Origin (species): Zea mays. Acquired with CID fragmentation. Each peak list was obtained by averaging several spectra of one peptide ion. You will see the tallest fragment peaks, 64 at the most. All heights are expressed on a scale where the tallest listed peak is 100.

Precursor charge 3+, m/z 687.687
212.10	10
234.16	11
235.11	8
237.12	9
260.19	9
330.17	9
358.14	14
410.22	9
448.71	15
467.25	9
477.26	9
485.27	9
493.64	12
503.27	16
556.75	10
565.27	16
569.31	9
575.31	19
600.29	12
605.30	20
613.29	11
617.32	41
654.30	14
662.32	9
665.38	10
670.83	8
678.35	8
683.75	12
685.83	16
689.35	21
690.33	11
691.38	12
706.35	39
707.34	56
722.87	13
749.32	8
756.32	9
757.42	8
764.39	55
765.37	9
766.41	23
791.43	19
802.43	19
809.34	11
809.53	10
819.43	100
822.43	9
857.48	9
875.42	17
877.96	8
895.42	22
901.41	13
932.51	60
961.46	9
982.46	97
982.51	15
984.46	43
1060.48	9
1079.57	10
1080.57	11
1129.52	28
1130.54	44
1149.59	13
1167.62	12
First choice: HPGAIETILFSMFNENLK
Chance of being right: 99%
Mods: none
Formula: C94H145N23O27S
Explained intensity: 52%
Bonds covered: 11 of 17
Peak assignments: 260.19: y2 +LK, 503.27: y4 +EN, 617.32: y5 +N, 764.39: y6 +F, 895.42: y7 +M, 982.46: y8 +S, 1129.52: y9 +F, 565.27: y9^2+, 678.35: y11^2+ +IL, 235.11: b2 +HP, 605.30: b6, 706.35: b7 +T, 819.43: b8 +I, 410.22: b8^2+, 932.51: b9 +L, 1079.57: b10 +F, 722.87: b13^2+ +SMF, 901.41: b16^2+ +NEN, 485.27: y4-H2O, 600.29: y5-NH3, 556.75: y9-NH3^2+, 613.29: y10-NH3^2+, 791.43: a8, 1080.57: b10 isotope